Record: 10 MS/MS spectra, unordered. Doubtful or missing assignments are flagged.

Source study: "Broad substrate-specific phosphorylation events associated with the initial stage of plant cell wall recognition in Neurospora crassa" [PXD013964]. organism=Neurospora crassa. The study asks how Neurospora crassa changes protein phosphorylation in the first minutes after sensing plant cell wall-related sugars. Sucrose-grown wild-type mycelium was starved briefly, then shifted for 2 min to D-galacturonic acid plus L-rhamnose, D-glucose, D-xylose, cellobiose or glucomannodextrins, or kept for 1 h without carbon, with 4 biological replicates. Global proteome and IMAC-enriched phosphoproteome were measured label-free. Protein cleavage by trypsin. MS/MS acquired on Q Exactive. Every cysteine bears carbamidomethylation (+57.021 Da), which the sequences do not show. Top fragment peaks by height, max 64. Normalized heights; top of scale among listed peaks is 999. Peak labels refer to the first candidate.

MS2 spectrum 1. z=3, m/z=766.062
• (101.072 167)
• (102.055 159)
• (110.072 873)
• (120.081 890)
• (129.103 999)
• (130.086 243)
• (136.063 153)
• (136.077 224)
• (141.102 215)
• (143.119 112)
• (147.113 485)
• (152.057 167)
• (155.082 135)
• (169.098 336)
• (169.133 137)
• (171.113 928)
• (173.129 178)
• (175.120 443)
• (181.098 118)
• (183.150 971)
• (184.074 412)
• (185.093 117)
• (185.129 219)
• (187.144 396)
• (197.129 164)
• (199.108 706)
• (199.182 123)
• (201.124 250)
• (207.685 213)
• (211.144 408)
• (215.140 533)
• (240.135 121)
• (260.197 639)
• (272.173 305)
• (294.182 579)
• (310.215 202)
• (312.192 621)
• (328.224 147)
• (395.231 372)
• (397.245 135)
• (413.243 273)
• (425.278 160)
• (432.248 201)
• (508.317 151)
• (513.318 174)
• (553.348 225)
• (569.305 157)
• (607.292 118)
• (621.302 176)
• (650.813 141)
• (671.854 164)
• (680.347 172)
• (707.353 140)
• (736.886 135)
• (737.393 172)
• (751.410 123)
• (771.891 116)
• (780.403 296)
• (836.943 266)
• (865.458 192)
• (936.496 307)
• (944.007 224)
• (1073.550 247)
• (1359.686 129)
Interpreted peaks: 101.072 is Imm-Q, 110.072 is Imm-H, 129.103 is y1-H2O, 130.086 is y1-NH3, 147.113 is y1, 171.113 is a2, 173.129 is internal-LS-CO, 181.098 is b2-H2O, 183.150 is internal-PI-CO, 187.144 is internal-IT-CO, 197.129 is internal-IT-H2O, 199.108 is b2, 201.124 is internal-LS, 211.144 is internal-PI, 215.140 is internal-IT, 260.197 is y2, 294.182 is b3-H2O, 310.215 is internal-ITL-H2O, 312.192 is b3, 328.224 is internal-ITL, 395.231 is b4-H2O, 413.243 is b4, 425.278 is internal-PITL, 432.248 is y4, 508.317 is b5-H2O, 569.305 is y5, 680.347 is y13-H3PO4 2+, 736.886 is y14-H3PO4 2+, 737.393 is y14-H3PO4 2+ isotope, 751.410 is y7-H3PO4, 780.403 is y15-H3PO4 2+, 836.943 is y16-H3PO4 2+, 865.458 is y8-H3PO4, 936.496 is y9-H3PO4, 944.007 is y18-H3PO4 2+, 1073.550 is y10-H3PO4, 1359.686 is y13-H3PO4
What it could be:
1. TPITLLSLGTQHANIS[+79.9663]HGDLK | 0.99
Modified residues: phosphorylation on S16; Theoretical neutral mass: 2295.1624 Da

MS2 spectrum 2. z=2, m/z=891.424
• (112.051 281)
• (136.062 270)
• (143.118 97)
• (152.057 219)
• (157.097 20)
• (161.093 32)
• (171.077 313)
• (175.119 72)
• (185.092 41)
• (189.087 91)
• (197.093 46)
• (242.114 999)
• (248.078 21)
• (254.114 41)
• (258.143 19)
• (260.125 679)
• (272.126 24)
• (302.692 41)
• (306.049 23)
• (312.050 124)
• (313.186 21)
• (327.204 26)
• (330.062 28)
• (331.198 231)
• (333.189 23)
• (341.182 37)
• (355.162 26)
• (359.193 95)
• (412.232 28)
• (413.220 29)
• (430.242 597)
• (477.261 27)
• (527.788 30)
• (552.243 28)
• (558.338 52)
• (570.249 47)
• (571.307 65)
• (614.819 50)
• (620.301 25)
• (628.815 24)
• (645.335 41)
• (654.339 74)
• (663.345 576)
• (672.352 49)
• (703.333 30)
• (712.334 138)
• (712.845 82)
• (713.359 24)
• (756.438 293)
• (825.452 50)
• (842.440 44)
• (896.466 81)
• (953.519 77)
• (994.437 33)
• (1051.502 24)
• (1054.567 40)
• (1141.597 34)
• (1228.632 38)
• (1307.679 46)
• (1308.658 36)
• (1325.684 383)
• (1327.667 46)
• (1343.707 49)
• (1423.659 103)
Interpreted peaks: 157.097 is internal-PS-CO, 161.093 is a2, 171.077 is b2-H2O, 175.119 is y1, 185.092 is internal-PS, 189.087 is b2, 242.114 is b3-H2O, 254.114 is internal-PSS-H2O, 258.143 is internal-SAV, 260.125 is b3, 272.126 is internal-PSS, 313.186 is internal-KPS, 327.204 is internal-PTK, 331.198 is a4, 333.189 is y3, 341.182 is b4-H2O, 359.193 is b4, 412.232 is y4-H2O, 413.220 is y4-NH3, 430.242 is y4, 477.261 is y10-H3PO4 2+, 527.788 is y11-H3PO4 2+, 558.338 is y5, 571.307 is y12-H3PO4 2+, 614.819 is y13-H3PO4 2+, 663.345 is y14-H3PO4 2+, 703.333 is y14-H2O 2+, 712.334 is y14 2+, 756.438 is y7, 825.452 is y8-H3PO4, 842.440 is parent-H3PO4 2+, 953.519 is y10-H3PO4, 1051.502 is y10, 1054.567 is y11-H3PO4, 1141.597 is y12-H3PO4, 1228.632 is y13-H3PO4, 1325.684 is y14-H3PO4, 1423.659 is y14
What it could be:
1. TSAVPSSTGAS[+79.9663]PTKPSAR | 0.99
Modified residues: phosphorylation on S11; Theoretical neutral mass: 1780.8357 Da

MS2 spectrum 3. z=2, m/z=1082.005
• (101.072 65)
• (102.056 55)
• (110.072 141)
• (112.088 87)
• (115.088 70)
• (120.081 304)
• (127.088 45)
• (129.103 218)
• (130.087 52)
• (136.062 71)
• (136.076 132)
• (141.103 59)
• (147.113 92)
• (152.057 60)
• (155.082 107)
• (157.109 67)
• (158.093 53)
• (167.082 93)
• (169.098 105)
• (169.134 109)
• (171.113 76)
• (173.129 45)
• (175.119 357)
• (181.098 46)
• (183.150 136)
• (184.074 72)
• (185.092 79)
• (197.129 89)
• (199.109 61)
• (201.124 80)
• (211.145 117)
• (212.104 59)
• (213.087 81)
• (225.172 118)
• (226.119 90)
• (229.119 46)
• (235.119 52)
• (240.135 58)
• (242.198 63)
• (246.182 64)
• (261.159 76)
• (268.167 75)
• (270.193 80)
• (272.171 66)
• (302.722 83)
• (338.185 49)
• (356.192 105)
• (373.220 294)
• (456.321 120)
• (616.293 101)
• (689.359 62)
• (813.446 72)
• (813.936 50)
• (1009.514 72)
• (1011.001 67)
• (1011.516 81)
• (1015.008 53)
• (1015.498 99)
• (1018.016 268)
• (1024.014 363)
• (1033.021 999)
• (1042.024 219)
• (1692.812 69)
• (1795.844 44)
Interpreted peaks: 101.072 is Imm-Q, 112.088 is Imm-R-NH3, 120.081 is Imm-F, 136.076 is Imm-Y, 157.109 is y1-H2O, 158.093 is y1-NH3, 175.119 is y1, 242.198 is a2, 268.167 is internal-LPG, 270.193 is b2, 356.192 is y3-NH3, 373.220 is y3, 689.359 is y7, 1033.021 is parent-H3PO4 2+, 1692.812 is b16-H3PO4, 1795.844 is y17-H3PO4
What it could be:
1. RLPGIMS[+79.9663]YFNQSGASTPTR | 0.45
2. RLPGIMSYFNQS[+79.9663]GASTPTR | 0.10

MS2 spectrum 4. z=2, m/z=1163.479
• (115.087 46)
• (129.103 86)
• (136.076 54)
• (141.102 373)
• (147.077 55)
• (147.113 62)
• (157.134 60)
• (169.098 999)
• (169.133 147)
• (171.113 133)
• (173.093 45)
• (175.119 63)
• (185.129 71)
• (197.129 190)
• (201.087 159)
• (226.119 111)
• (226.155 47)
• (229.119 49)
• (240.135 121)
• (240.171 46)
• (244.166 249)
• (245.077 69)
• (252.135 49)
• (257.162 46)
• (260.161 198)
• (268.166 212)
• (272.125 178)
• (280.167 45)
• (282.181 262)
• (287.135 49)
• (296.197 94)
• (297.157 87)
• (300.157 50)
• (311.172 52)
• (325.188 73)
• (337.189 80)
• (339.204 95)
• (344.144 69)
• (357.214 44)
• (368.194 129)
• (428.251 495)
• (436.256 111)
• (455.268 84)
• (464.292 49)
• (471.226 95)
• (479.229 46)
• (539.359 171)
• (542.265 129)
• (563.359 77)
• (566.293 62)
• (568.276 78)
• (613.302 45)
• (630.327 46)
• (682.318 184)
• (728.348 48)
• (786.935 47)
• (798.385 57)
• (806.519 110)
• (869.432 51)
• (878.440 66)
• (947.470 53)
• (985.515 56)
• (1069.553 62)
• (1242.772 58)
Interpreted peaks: 147.077 is y2, 173.093 is a2, 201.087 is b2, 260.161 is y3, 272.125 is b3, 428.251 is y5, 728.348 is b7
What it could be:
1. AEAIDEVETLES[+79.9663]DDDGEPALGA | 0.55
2. AEAIDEVET[+79.9663]LESDDDGEPALGA | 0.35

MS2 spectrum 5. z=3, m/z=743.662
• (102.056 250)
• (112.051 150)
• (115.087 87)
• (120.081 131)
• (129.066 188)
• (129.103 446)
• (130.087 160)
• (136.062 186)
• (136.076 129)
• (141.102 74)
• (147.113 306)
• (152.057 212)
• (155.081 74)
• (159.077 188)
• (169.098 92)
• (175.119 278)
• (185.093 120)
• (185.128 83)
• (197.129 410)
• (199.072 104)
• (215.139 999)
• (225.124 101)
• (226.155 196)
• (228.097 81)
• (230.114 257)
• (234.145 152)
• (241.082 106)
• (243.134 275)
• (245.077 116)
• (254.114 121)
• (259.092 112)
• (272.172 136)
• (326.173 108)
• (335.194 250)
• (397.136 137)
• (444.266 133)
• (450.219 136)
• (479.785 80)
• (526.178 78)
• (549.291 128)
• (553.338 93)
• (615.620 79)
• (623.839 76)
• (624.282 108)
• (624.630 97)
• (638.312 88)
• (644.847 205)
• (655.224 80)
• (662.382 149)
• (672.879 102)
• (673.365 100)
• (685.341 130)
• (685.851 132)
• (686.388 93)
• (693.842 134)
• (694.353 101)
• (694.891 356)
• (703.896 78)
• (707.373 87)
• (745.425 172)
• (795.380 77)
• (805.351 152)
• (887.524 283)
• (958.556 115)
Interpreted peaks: 102.056 is a1, 129.103 is y1-H2O, 130.087 is y1-NH3, 147.113 is y1, 215.139 is a2, 225.124 is b2-H2O, 234.145 is y2, 243.134 is b2, 326.173 is b3-H2O, 335.194 is y3, 444.266 is y8 2+, 450.219 is y4, 479.785 is y9 2+, 549.291 is y5, 553.338 is internal-PKLVD, 662.382 is y6, 795.380 is y14 2+, 887.524 is y8, 958.556 is y9
What it could be:
1. EITS[+79.9663]EDEEEEAPKLVDTSK | 0.55
2. EIT[+79.9663]SEDEEEEAPKLVDTSK | 0.45

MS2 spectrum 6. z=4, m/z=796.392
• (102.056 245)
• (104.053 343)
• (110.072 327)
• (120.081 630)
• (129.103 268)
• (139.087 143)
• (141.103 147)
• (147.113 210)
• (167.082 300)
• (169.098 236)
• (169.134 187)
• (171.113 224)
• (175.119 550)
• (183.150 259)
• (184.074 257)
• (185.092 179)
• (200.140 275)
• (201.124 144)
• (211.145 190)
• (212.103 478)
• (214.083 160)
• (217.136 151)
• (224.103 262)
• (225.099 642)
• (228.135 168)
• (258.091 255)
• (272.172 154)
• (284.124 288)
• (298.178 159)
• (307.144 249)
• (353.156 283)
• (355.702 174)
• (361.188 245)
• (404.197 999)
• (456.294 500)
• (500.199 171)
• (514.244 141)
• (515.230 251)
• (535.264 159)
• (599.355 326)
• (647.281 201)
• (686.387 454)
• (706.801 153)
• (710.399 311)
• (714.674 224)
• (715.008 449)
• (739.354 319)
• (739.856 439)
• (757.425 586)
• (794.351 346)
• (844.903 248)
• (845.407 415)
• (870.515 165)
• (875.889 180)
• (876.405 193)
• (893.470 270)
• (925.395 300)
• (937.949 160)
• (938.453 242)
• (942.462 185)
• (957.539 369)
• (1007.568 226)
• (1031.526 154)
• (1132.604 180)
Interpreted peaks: 102.056 is Imm-E, 104.053 is Imm-M, 175.119 is y1, 298.178 is b7 2+, 599.355 is y5, 686.387 is y6, 757.425 is y7, 870.515 is y8, 875.889 is b19-H2O 2+, 942.462 is b21-H3PO4 2+, 957.539 is y9
What it could be:
1. KPVGGVGSRPGTAGT[+79.9663]AAGS[+79.9663]VNLMSLASPEVVR | 0.20
2. KPVGGVGS[+79.9663]RPGTAGTAAGS[+79.9663]VNLMSLASPEVVR | 0.20
3. KPVGGVGS[+79.9663]RPGTAGT[+79.9663]AAGSVNLMSLASPEVVR | 0.15
4. KPVGGVGSRPGT[+79.9663]AGTAAGS[+79.9663]VNLMSLASPEVVR | 0.15

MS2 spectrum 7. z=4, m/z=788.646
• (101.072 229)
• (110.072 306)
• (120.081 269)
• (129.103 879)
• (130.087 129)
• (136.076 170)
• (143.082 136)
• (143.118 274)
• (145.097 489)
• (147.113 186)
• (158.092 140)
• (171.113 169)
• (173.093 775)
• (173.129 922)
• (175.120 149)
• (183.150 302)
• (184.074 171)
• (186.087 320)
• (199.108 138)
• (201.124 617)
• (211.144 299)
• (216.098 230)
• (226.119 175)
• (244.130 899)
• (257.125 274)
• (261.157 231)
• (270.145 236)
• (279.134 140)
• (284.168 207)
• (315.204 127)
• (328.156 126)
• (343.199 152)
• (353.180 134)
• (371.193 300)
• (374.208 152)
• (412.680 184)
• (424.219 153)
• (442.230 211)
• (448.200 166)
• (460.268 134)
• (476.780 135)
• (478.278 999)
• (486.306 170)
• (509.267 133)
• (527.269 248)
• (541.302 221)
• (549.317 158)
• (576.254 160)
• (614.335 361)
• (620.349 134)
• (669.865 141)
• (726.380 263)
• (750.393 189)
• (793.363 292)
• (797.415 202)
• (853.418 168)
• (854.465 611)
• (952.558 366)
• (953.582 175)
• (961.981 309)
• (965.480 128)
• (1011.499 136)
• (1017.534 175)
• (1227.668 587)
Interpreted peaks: 101.072 is Imm-Q, 110.072 is Imm-H, 129.103 is y1-H2O, 130.087 is y1-NH3, 136.076 is Imm-Y, 143.082 is internal-AA, 143.118 is internal-AV-CO, 145.097 is internal-TA-CO, 147.113 is y1, 158.092 is internal-NA-CO, 171.113 is internal-AV, 173.093 is internal-TA, 173.129 is a2, 183.150 is internal-PI-CO, 186.087 is internal-NA, 201.124 is b2, 211.144 is internal-PI, 216.098 is internal-SQ, 226.119 is internal-QP, 257.125 is internal-NAA, 270.145 is b3-H3PO4, 284.168 is y2, 371.193 is b4-H3PO4, 374.208 is internal-PIY, 442.230 is b5-H3PO4, 460.268 is y4-H2O, 478.278 is y4, 509.267 is y9 2+, 541.302 is b6-H3PO4, 549.317 is y5, 614.335 is y11 2+, 620.349 is y6, 726.380 is b8-H3PO4, 797.415 is b9-H3PO4, 854.465 is y8, 1017.534 is y9, 1227.668 is y11
What it could be:
1. SLS[+79.9663]TAVNAAANAASSLTVSQPIYPHAAPPHK | 0.60
2. SLST[+79.9663]AVNAAANAASSLTVSQPIYPHAAPPHK | 0.25

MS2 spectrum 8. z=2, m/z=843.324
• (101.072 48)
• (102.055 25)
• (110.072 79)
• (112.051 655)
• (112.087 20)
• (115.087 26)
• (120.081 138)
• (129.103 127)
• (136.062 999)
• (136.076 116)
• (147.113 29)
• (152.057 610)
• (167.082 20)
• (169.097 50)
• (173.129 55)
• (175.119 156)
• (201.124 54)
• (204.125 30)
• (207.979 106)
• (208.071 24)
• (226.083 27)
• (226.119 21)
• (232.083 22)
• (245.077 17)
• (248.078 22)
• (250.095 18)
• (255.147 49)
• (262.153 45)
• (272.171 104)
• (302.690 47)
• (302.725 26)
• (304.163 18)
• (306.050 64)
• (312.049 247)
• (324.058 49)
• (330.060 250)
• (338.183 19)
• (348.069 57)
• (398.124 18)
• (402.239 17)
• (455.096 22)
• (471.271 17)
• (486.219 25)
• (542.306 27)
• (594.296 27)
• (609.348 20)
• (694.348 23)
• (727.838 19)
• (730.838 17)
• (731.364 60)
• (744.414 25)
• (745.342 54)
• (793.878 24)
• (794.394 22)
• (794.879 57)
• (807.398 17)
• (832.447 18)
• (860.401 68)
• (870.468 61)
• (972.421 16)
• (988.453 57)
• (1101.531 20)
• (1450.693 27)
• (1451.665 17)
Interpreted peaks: 101.072 is Imm-Q, 102.055 is Imm-E, 110.072 is Imm-H, 112.087 is Imm-R-NH3, 136.076 is Imm-Y, 175.119 is y1, 324.058 is b3-H3PO4, 338.183 is y2, 486.219 is y7-NH3 2+, 594.296 is y4, 731.364 is y5, 860.401 is y6, 988.453 is y7, 1101.531 is y8
What it could be:
1. S[+79.9663]SS[+79.9663]YLQEHQQYR | 0.45
2. S[+79.9663]SSY[+79.9663]LQEHQQYR | 0.20
3. S[+79.9663]S[+79.9663]SYLQEHQQYR | 0.20

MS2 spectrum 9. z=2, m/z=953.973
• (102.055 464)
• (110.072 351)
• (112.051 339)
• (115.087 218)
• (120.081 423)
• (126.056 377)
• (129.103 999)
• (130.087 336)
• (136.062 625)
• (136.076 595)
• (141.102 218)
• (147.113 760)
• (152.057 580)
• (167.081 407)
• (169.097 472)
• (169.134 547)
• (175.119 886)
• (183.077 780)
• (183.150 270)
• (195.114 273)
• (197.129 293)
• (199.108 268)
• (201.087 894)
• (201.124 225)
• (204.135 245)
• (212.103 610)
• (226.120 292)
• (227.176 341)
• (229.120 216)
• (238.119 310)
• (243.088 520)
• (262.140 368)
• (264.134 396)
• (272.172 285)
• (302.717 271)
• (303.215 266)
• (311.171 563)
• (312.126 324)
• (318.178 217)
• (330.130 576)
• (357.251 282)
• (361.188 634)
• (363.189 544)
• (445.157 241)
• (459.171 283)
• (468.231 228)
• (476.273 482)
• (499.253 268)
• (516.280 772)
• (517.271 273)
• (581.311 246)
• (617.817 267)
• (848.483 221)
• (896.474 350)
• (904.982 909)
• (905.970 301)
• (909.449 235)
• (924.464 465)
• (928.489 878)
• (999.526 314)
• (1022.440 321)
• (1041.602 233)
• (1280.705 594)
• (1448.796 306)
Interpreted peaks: 129.103 is y1-H2O, 130.087 is y1-NH3, 147.113 is y1, 262.140 is y2, 363.189 is y3, 468.231 is b4-H3PO4, 476.273 is y4, 581.311 is b5-H3PO4, 617.817 is b12-H3PO4 2+, 904.982 is parent-H3PO4 2+, 924.464 is b9-H3PO4, 1022.440 is b9
What it could be:
1. RNQS[+79.9663]LSANAPNVVLTDK | 0.85
2. RNQSLS[+79.9663]ANAPNVVLTDK | 0.10
Modified residues: phosphorylation on S4; Theoretical neutral mass: 1905.9310 Da

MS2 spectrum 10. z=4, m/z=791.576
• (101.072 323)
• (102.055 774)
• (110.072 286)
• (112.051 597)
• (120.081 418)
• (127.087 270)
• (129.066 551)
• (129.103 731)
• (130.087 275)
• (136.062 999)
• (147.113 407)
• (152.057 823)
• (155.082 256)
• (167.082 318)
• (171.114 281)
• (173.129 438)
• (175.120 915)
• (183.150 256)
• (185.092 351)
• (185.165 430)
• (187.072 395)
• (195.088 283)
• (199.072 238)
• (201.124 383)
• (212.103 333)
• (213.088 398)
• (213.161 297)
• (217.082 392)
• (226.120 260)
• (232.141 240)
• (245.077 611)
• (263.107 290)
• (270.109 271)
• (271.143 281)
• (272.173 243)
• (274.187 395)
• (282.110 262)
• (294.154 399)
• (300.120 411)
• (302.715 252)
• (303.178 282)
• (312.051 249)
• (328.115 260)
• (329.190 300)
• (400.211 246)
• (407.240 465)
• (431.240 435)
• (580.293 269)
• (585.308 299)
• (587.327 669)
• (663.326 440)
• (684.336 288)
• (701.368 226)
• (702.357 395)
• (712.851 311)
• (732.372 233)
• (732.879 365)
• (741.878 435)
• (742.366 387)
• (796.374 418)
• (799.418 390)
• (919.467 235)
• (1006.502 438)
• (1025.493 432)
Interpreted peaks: 101.072 is a2, 102.055 is Imm-E, 110.072 is Imm-H, 129.066 is b2, 129.103 is y1-H2O, 130.087 is y1-NH3, 147.113 is y1, 580.293 is y6, 796.374 is y8, 1006.502 is y10
What it could be:
1. AGEDEDTT[+79.9663]VPDDASIRSHT[+79.9663]PLTDSTASSK | 0.10
2. AGEDEDTTVPDDAS[+79.9663]IRSHT[+79.9663]PLTDSTASSK | 0.10
3. AGEDEDTT[+79.9663]VPDDAS[+79.9663]IRSHTPLTDSTASSK | 0.05
4. AGEDEDT[+79.9663]TVPDDASIRSHT[+79.9663]PLTDSTASSK | 0.05